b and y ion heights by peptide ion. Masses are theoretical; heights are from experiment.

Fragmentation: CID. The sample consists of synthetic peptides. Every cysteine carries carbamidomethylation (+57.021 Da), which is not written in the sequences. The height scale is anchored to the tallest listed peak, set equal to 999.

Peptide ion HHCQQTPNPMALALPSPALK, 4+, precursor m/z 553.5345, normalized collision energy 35
(166.121 1) [y_3(2+)]
(214.647 3) [y_4(2+)]
(218.082 1) [b_3(2+)]
(231.096 1) [b_5(3+)]
(258.163 1) [y_5(2+)]
(260.197 2) [y_2]
(275.125 1) [b_2]
(282.111 2) [b_4(2+)]
(306.689 69) [y_6(2+)]
(331.234 1) [y_3]
(335.144 1) [b_8(3+)]
(346.140 4) [b_5(2+)]
(363.231 50) [y_7(2+)]
(367.495 10) [b_9(3+)]
(398.750 5) [y_8(2+)]
(411.175 23) [b_10(3+)]
(428.287 10) [y_4]
(435.156 114) [b_3]
(445.190 1) [b_7(2+)]
(455.292 25) [y_9(2+)]
(490.811 32) [y_10(2+)]
(502.212 28) [b_8(2+)]
(515.319 16) [y_5]
(563.214 1) [b_4]
(595.284 10) [b_16(3+)]
(604.857 3) [y_12(2+)]
(612.372 844) [y_6]
(616.258 43) [b_10(2+)]
(627.635 3) [b_17(3+)]
(651.777 257) [b_11(2+)]
(661.879 2) [y_13(2+)]
(691.273 3) [b_5]
(692.024 1) [y_19(3+)]
(708.319 177) [b_12(2+)]
(710.405 14) [y_14(2+)]
(725.456 161) [y_7]
(743.838 999) [b_13(2+)]
(760.929 2) [y_15(2+)]
(792.321 3) [b_6]
(796.493 70) [y_8]
(800.380 117) [b_14(2+)]
(848.906 1) [b_15(2+)]
(889.373 1) [b_7]
(892.422 4) [b_16(2+)]
(909.577 10) [y_9]
(976.467 10) [b_18(2+)]
(980.614 10) [y_10]
(1003.416 1) [b_8]
(1302.547 1) [b_11]

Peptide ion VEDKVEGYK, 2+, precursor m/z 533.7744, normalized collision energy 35
(229.118 192) [b_2]
(248.624 1) [y_4(2+)]
(286.158 3) [b_5(2+)]
(298.158 2) [y_5(2+)]
(310.176 30) [y_2]
(344.145 97) [b_3]
(362.205 94) [y_6(2+)]
(367.198 301) [y_3]
(379.190 1) [b_7(2+)]
(419.719 980) [y_7(2+)]
(472.240 67) [b_4]
(484.240 284) [y_8(2+)]
(496.240 189) [y_4]
(571.309 85) [b_5]
(595.309 372) [y_5]
(700.351 189) [b_6]
(723.404 242) [y_6]
(757.373 30) [b_7]
(838.430 999) [y_7]
(920.436 158) [b_8]
(967.473 146) [y_8]

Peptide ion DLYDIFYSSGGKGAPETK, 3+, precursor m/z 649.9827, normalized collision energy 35
(189.105 1) [y_3(2+)]
(229.118 54) [b_2]
(237.632 1) [y_4(2+)]
(248.160 6) [y_2]
(365.708 1) [y_7(2+)]
(377.203 1) [y_3]
(392.182 24) [b_3]
(394.219 4) [y_8(2+)]
(422.730 16) [y_9(2+)]
(466.246 26) [y_10(2+)]
(474.256 7) [y_4]
(507.209 34) [b_4]
(509.762 30) [y_11(2+)]
(545.293 3) [y_5]
(591.293 85) [y_12(2+)]
(602.314 25) [y_6]
(620.293 74) [b_5]
(664.828 305) [y_13(2+)]
(673.817 4) [b_12(2+)]
(702.328 6) [b_13(2+)]
(721.370 65) [y_14(2+)]
(730.409 1) [y_7]
(737.846 9) [b_14(2+)]
(767.361 23) [b_6]
(778.883 271) [y_15(2+)]
(787.431 8) [y_8]
(844.452 13) [y_9]
(850.894 6) [b_16(2+)]
(860.415 999) [y_16(2+)]
(916.957 11) [y_17(2+)]
(930.424 8) [b_7]
(931.484 5) [y_10]
(1017.456 5) [b_8]
(1018.516 3) [y_11]
(1104.488 3) [b_9]
(1218.531 1) [b_11]
(1346.626 1) [b_12]

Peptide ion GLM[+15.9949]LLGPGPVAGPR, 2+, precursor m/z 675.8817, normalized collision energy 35
(272.172 7) [y_2]
(318.148 51) [b_3]
(327.190 5) [y_7(2+)]
(329.193 50) [y_3]
(400.230 57) [y_4]
(404.227 4) [y_9(2+)]
(431.232 102) [b_4]
(499.299 35) [y_5]
(517.311 44) [y_11(2+)]
(544.316 497) [b_5]
(590.829 76) [y_12(2+)]
(596.352 54) [y_6]
(601.338 438) [b_6]
(647.371 22) [y_13(2+)]
(653.373 23) [y_7]
(698.391 15) [b_7]
(750.426 698) [y_8]
(755.412 33) [b_8]
(807.447 999) [y_9]
(852.465 5) [b_9]
(920.531 98) [y_10]
(951.533 50) [b_10]
(1022.570 66) [b_11]
(1033.615 48) [y_11]
(1079.592 16) [b_12]
(1176.645 5) [b_13]
(1180.651 2) [y_12]

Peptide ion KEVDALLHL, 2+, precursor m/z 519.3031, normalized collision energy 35
(248.168 1) [y_4(2+)]
(258.145 39) [b_2]
(269.161 270) [y_2]
(272.142 1) [b_5(2+)]
(341.200 4) [y_6(2+)]
(357.213 45) [b_3]
(382.245 91) [y_3]
(385.226 3) [b_7(2+)]
(390.734 3) [y_7(2+)]
(453.756 999) [b_8(2+)]
(455.256 36) [y_8(2+)]
(472.240 137) [b_4]
(495.329 58) [y_4]
(543.277 25) [b_5]
(566.366 186) [y_5]
(656.361 80) [b_6]
(681.393 139) [y_6]
(769.445 563) [b_7]
(780.461 297) [y_7]
(906.504 21) [b_8]
(909.504 381) [y_8]

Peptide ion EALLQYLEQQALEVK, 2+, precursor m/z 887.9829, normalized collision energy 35
(246.181 2) [y_2]
(314.171 89) [b_3]
(375.224 318) [y_3]
(408.235 1) [y_7(2+)]
(427.255 80) [b_4]
(488.308 304) [y_4]
(555.314 127) [b_5]
(559.345 250) [y_5]
(610.830 6) [y_10(2+)]
(674.859 83) [y_11(2+)]
(687.404 263) [y_6]
(718.377 213) [b_6]
(731.401 183) [y_12(2+)]
(787.943 102) [y_13(2+)]
(815.462 466) [y_7]
(823.462 6) [y_14(2+)]
(831.461 240) [b_7]
(944.505 771) [y_8]
(960.504 181) [b_8]
(1057.589 739) [y_9]
(1088.562 176) [b_9]
(1216.621 201) [b_10]
(1220.652 999) [y_10]
(1287.658 404) [b_11]
(1348.711 463) [y_11]
(1400.742 552) [b_12]
(1461.795 90) [y_12]
(1529.785 360) [b_13]
(1574.879 7) [y_13]
(1628.853 366) [b_14]
(1645.916 1) [y_14]

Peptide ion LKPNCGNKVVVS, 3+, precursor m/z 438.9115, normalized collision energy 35
(170.123 1) [b_3(2+)]
(205.118 53) [y_2]
(227.145 3) [b_4(2+)]
(242.186 67) [b_2]
(266.179 1) [y_5(2+)]
(304.187 7) [y_3]
(307.160 12) [b_5(2+)]
(323.200 1) [y_6(2+)]
(335.671 4) [b_6(2+)]
(339.239 3) [b_3]
(351.711 4) [y_7(2+)]
(392.692 9) [b_7(2+)]
(431.726 1) [y_8(2+)]
(453.282 2) [b_4]
(456.740 7) [b_8(2+)]
(488.748 3) [y_9(2+)]
(506.274 47) [b_9(2+)]
(531.350 28) [y_5]
(537.274 141) [y_10(2+)]
(555.808 765) [b_10(2+)]
(601.322 13) [y_11(2+)]
(605.342 999) [b_11(2+)]
(613.313 7) [b_5]
(645.393 8) [y_6]
(670.334 1) [b_6]
(702.414 11) [y_7]
(784.377 4) [b_7]
(912.472 1) [b_8]
(1011.540 1) [b_9]

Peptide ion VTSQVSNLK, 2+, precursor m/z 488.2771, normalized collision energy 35
(147.113 16) [y_1]
(201.123 289) [b_2]
(231.140 1) [y_4(2+)]
(260.197 51) [y_2]
(288.155 14) [b_3]
(374.240 93) [y_3]
(388.219 271) [y_7(2+)]
(416.214 82) [b_4]
(438.743 106) [y_8(2+)]
(461.272 473) [y_4]
(515.282 147) [b_5]
(560.340 310) [y_5]
(602.314 34) [b_6]
(688.399 116) [y_6]
(716.357 37) [b_7]
(775.431 999) [y_7]
(829.441 46) [b_8]
(876.479 101) [y_8]

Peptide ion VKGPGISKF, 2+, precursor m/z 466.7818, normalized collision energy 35
(166.086 53) [y_1]
(220.137 1) [b_5(2+)]
(228.171 231) [b_2]
(276.163 3) [y_5(2+)]
(285.192 23) [b_3]
(294.181 61) [y_2]
(320.195 1) [b_7(2+)]
(353.200 5) [y_7(2+)]
(381.213 95) [y_3]
(382.245 17) [b_4]
(384.242 112) [b_8(2+)]
(417.248 433) [y_8(2+)]
(439.266 5) [b_5]
(494.297 10) [y_4]
(551.319 20) [y_5]
(552.350 107) [b_6]
(639.382 75) [b_7]
(648.372 123) [y_6]
(705.393 999) [y_7]
(767.477 98) [b_8]
(833.488 29) [y_8]

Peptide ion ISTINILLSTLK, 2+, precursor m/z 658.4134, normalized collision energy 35
(201.123 39) [b_2]
(260.197 34) [y_2]
(302.171 33) [b_3]
(361.245 209) [y_3]
(394.268 8) [y_7(2+)]
(415.255 75) [b_4]
(448.277 866) [y_4]
(451.289 2) [y_8(2+)]
(507.832 23) [y_9(2+)]
(529.298 97) [b_5]
(558.355 196) [y_10(2+)]
(561.361 466) [y_5]
(601.871 52) [y_11(2+)]
(642.382 207) [b_6]
(674.445 728) [y_6]
(755.466 114) [b_7]
(787.529 298) [y_7]
(868.550 178) [b_8]
(901.572 999) [y_8]
(955.582 58) [b_9]
(1014.656 203) [y_9]
(1056.630 9) [b_10]
(1115.703 430) [y_10]
(1169.714 14) [b_11]
(1202.735 123) [y_11]

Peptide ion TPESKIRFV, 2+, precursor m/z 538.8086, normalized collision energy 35
(199.108 116) [b_2]
(265.155 99) [y_2]
(272.142 784) [b_5(2+)]
(328.150 125) [b_3]
(331.721 6) [y_5(2+)]
(375.237 64) [y_6(2+)]
(406.735 107) [b_7(2+)]
(415.182 93) [b_4]
(421.256 308) [y_3]
(439.758 430) [y_7(2+)]
(480.269 261) [b_8(2+)]
(488.285 999) [y_8(2+)]
(534.340 228) [y_4]
(543.277 22) [b_5]
(656.361 80) [b_6]
(662.435 179) [y_5]
(749.467 565) [y_6]
(812.462 55) [b_7]
(878.509 201) [y_7]
(959.531 15) [b_8]
(975.562 9) [y_8]

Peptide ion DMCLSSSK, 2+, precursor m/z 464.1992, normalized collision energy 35
(147.113 5) [y_1]
(234.145 20) [y_2]
(247.075 199) [b_2]
(261.150 1) [y_5(2+)]
(321.177 97) [y_3]
(341.165 119) [y_6(2+)]
(407.105 243) [b_3]
(408.209 293) [y_4]
(520.189 82) [b_4]
(521.293 317) [y_5]
(607.221 49) [b_5]
(681.324 999) [y_6]
(694.253 8) [b_6]
(781.286 12) [b_7]
(812.364 1) [y_7]